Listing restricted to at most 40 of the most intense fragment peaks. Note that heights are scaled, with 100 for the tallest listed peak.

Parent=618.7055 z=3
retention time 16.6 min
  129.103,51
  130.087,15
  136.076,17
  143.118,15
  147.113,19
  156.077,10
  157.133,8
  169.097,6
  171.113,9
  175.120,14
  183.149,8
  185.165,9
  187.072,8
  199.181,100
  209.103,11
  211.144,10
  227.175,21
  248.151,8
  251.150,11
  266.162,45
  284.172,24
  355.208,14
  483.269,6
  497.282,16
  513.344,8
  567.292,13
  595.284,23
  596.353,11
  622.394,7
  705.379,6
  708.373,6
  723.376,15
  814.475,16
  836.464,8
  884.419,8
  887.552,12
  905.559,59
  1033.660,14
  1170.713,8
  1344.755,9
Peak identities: 147.113 y1; 284.172 y2; 355.208 y3; 483.269 y4; 596.353 y5; 905.559 y8; 1033.660 y9; 1170.713 y10; 814.475 y15++; 227.175 b2; 129.103 y1-H2O; 130.087 y1-NH3; 266.162 y2-H2O; 199.181 a2; 143.118 int LG-CO; 171.113 int LG; 183.149 int PL-CO; 187.072 int GE; 209.103 int AH; 211.144 int PL; 251.150 int LH; 622.394 int PLVIQA
Peptide: ILGTGELHKPLVIQAHK 99%
PTMs: none; Chemical formula: C85H144N24O22; Monoisotopic mass: 1853.0887 Da; Mass error: +3.2 ppm; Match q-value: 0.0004; From protein: Large ribosomal subunit protein uL15 (rplO, A0A0K2G9M5); Taxon: Nitrospira moscoviensis; Stretches of unproven order: G3-L7, P10-V12

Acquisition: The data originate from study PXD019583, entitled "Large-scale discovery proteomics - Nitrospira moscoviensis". The biological source of the sample is Nitrospira moscoviensis. Sample conditions: strain: M-1; genome: NZ_CP011801.1; material: cells; medium: NOB mineral salts medium with nitrite; setting: membrane bioreactor, steady state; extract: membrane protein fraction (DDM solubilised). enzyme=trypsin. Which instrument? Q Exactive.